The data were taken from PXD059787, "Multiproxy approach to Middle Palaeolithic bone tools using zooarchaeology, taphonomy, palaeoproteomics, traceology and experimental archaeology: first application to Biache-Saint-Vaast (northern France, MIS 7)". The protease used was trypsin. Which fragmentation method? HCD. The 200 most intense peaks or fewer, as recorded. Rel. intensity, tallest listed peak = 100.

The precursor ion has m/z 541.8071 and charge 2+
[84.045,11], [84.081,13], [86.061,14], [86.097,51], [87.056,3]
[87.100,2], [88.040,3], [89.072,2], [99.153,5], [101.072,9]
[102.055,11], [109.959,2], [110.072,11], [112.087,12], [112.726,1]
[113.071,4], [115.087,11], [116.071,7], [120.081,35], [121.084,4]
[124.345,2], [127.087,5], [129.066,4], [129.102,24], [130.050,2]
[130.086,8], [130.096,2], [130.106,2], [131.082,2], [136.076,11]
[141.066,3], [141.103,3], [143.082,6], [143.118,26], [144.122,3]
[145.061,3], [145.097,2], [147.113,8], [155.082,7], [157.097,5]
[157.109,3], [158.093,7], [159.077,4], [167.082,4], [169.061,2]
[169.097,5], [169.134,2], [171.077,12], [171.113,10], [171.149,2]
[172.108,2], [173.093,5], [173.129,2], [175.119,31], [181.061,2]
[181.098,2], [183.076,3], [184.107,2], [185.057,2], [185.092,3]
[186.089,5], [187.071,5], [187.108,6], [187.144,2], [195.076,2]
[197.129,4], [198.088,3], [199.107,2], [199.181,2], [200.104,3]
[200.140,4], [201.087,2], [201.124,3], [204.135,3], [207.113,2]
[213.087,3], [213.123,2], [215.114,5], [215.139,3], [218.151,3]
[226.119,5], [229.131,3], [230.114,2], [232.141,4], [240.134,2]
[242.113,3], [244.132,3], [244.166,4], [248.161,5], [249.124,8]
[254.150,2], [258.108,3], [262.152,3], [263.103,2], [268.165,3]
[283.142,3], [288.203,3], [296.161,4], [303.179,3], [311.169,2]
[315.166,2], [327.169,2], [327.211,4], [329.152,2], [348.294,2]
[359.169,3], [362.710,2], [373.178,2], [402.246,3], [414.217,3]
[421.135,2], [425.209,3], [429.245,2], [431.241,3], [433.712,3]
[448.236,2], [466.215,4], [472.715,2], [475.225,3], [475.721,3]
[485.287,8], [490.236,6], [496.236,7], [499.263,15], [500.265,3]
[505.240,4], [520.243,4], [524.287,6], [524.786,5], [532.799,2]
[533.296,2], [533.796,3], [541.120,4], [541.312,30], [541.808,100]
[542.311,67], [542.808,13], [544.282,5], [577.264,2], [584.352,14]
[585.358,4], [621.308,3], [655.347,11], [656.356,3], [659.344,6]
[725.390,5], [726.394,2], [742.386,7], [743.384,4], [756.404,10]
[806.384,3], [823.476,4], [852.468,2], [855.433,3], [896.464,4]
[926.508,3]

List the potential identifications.
GLRGDVGPVGR (confidence 99%)

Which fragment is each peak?
y1 (175.119), y2 (232.141), y5 (485.287), y6 (584.352), y8 (756.404), b2 (171.113), b3 (327.211), b5 (499.263), b7 (655.347), y1-H2O (157.109), y1-NH3 (158.093), y2-NH3 (215.114), y9-NH3(2+) (448.236), a2 (143.118), precursor-H2O(2+) (532.799), precursor-NH3(2+) (533.296), precursor(2+) (541.808), int VGP (254.150), int GPVG (311.169), imm(L/I) (86.097), imm(D) (88.040), imm(R-NH3) (112.087), imm(L/I) iso1 (87.100), a2 iso1 (144.122), b5 iso1 (500.265), precursor-NH3(2+) iso1 (533.796), precursor(2+) iso1 (542.311), precursor(2+) iso2 (542.808), y6 iso1 (585.358), b7 iso1 (656.356)

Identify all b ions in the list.
b2, b3, b5 and b7.

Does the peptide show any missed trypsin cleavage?
missed=1; after R3.

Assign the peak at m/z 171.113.
The annotation at m/z 171.113 is b2, which stands for the first 2 residues (GL), charge 1+.